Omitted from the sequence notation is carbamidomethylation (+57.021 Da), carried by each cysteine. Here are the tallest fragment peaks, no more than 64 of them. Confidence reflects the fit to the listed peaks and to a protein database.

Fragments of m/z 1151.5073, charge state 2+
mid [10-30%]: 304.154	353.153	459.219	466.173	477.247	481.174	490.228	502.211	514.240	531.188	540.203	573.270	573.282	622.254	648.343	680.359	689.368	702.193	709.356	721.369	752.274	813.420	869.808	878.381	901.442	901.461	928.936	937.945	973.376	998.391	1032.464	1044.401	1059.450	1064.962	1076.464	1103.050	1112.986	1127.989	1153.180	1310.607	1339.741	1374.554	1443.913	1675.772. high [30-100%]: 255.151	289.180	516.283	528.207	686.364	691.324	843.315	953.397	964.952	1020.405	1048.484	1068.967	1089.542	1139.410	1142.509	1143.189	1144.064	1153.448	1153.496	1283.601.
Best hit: SSGDGYFENSPLM[+15.9949]SQPVWER
Confidence in the match: tentative
Other candidates: none in contention
Precursor neutral mass: 2301.000 Da
Identified fragments: 1142.509 (prec-H2O++); 686.364 (y(5)); 1048.484 (y(8)); 843.315 (b(8)); 1044.401 (b(10)); 901.461 (y(7))

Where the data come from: Derived from Homo sapiens. Recorded for this sample: material: esophagogastric junction tissue. Proteolysis: trypsin. The instrument was autoflex.